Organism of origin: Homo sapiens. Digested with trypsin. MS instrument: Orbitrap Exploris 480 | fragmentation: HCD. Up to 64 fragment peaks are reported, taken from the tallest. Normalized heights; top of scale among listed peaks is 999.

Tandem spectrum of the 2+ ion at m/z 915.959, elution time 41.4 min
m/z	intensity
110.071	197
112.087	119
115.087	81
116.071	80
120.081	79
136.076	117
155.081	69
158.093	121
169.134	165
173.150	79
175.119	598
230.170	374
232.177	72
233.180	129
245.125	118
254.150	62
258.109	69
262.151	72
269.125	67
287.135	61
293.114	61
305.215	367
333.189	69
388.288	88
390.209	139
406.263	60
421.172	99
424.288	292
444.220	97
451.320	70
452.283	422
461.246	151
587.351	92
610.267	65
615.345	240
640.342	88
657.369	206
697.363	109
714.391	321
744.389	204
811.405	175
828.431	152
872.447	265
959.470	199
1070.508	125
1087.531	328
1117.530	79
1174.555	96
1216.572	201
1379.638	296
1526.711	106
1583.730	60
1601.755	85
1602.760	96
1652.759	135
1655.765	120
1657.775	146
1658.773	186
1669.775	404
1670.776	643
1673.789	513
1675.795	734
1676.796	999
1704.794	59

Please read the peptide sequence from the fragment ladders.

The precursor ion (m/z 915.959, charge 2+) has a neutral mass of 1829.903 Da.

Starting from water plus a proton (19.018), the y series reads from the C-terminus:
y1 175.119: +156.101 = R
y2 262.151: +87.032 = S
y3 333.189: +71.038 = A
y4 390.209: +57.020 = G
y5 461.246: +71.037 = A
y7 657.369: +196.123 = a gap, perhaps P + V
y8 714.391: +57.022 = G
y9 828.431: +114.040 = N
y10 959.470: +131.039 = M
y11 1087.531: +128.061 = Q
y12 1216.572: +129.041 = E
y13 1379.638: +163.066 = Y
Taking the last y ion from MH+ leaves 451.27 = F with the terminal +304.21

In the b series, reading runs from the N-terminus and begins at a proton (1.007):
b1 452.283: +451.276 = F with the terminal +304.21
b2 615.345: +163.062 = Y
b3 744.389: +129.044 = E
b4 872.447: +128.058 = Q
b6 1117.530: +245.083 = a gap, perhaps M + N
b7 1174.555: +57.025 = G

Result: (+304.21)-FYEQMNG(196.123 Da)AGASR, incomplete where a mass is shown.

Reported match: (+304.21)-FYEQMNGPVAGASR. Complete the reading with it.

Gap 196.123 -> PV (196.121)
The whole peptide comes to 1829.906 Da, against 1829.903 measured.

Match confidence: 99%
Assignments: 112.087 immonium R-NH3; 120.081 immonium F; 136.076 immonium Y; 155.081 int(GP); 158.093 y1-NH3+; 175.119 y1+; 245.125 y2-NH3+; 254.150 int(GPV); 258.109 int(EQ); 262.151 y2+; 269.125 int(NGP); 287.135 int(AGAS); 293.114 int(YE); 305.215 cleaved tag; 333.189 y3+; 390.209 y4+; 421.172 int(YEQ); 424.288 a1+; 444.220 y5-NH3+; 452.283 b1+; 461.246 y5+; 587.351 a2+; 615.345 b2+; 640.342 y7-NH3+; 657.369 y7+; 697.363 y8-NH3+; 714.391 y8+; 744.389 b3+; 811.405 y9-NH3+; 828.431 y9+; 872.447 b4+; 959.470 y10+; 1070.508 y11-NH3+; 1087.531 y11+; 1117.530 b6+; 1174.555 b7+; 1216.572 y12+; 1379.638 y13+